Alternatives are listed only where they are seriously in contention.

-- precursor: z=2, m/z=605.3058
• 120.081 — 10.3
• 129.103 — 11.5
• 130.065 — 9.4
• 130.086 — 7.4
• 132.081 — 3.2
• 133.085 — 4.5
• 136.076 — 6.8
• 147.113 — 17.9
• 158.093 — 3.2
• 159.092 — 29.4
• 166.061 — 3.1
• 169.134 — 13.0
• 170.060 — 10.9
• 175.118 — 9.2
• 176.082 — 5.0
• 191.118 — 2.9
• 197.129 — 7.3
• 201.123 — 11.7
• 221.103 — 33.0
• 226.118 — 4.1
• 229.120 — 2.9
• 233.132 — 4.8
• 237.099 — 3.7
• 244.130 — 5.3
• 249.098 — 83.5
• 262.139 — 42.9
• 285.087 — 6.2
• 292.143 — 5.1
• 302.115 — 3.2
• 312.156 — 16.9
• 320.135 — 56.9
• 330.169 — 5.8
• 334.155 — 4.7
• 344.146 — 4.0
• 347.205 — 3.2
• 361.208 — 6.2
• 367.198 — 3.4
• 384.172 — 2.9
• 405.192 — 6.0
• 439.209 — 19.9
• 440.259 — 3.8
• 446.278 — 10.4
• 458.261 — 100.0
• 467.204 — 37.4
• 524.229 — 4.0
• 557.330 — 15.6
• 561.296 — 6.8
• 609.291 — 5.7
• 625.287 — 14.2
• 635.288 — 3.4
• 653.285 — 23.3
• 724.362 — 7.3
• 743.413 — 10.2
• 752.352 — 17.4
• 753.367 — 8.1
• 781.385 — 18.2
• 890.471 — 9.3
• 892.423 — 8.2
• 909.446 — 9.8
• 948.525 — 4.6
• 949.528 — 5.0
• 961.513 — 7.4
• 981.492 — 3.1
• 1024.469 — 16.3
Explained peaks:
120.081 → imm(F)
129.103 → y1-H2O
130.086 → y1-NH3
147.113 → y1
159.092 → imm(W)
169.134 → VP-CO internal
197.129 → VP internal
221.103 → a2
244.130 → y2-H2O
249.098 → b2
262.139 → y2
292.143 → a3
312.156 → PVD internal
320.135 → b3
334.155 → FW internal
361.208 → y3
405.192 → AFW internal
439.209 → a4
458.261 → y4
467.204 → b4
557.330 → y5
625.287 → a5
653.285 → b5
743.413 → y6
752.352 → b6
890.471 → y7
961.513 → y8
Top hit: [Gln->pyro-Glu]-QHAFWVPVDK
Confidence: high, 99%
Also possible: n/a
Mods: cyclisation to pyroglutamate on the N-terminus | Calculated mass: 1208.5978 Da | Explained intensity: 73% | Backbone bonds with an ion: 8 of 9 | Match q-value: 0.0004 | Neutral mass: 1208.597 Da | Stretches of unproven order: Q1-H2
Probable second peptide in the scan: WDQGYDVTAR [z=2] - y1 175.118, b2 302.115, y3 347.205, y5 561.296, y6 724.362, y7 781.385, y8 909.446, y9 1024.469

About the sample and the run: The biological source of the sample is Olea europaea subsp. europaea. The peptides come from proteins digested with trypsin. MS/MS acquired on Orbitrap Exploris 240.